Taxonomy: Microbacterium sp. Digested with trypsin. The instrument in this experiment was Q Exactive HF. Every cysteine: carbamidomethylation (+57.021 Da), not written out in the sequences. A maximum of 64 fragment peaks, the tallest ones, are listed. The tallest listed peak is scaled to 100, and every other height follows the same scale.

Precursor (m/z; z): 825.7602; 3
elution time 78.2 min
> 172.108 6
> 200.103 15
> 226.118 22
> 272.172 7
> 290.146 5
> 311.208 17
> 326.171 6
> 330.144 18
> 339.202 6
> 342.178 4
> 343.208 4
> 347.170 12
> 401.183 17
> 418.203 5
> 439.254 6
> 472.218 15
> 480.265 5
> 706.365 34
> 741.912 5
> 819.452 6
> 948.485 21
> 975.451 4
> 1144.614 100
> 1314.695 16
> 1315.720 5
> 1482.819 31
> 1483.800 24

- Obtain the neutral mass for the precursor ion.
  That works out to 2474.259 Da: (m/z − 1.00728) × 3.

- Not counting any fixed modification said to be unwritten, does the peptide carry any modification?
  No, none to report.

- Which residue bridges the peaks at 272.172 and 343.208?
  Gap of 71.036 observed, consistent with residue mass 71.037 for alanine (A).

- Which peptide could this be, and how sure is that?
  QAFAAASSSTAPAGLPVELPEHAPR
Match confidence: 99%

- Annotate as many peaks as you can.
  y3++ at 172.108 | b2 at 200.103 | internal PAG at 226.118 | y2 at 272.172 | internal PVE at 326.171 | b3-NH3 at 330.144 | internal PAGL at 339.202 | y3 at 343.208 | b3 at 347.170 | b4-NH3 at 401.183 | b4 at 418.203 | internal LPVE at 439.254 | b5-NH3 at 472.218 | y4 at 480.265 | y6 at 706.365 | y14++ at 741.912 | y7 at 819.452 | y8 at 948.485 | b11-H2O at 975.451 | y10 at 1144.614 | y12 at 1314.695 | y14 at 1482.819

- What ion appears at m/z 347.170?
  mz=347.170; ion=b3; description=the first 3 residues (QAF), charge 1+

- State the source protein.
  16S rRNA (Cytosine(1402)-N(4))-methyltransferase RsmH (rsmH, A0ACD4BA88, Microbacterium maritypicum), residues 251 to 275.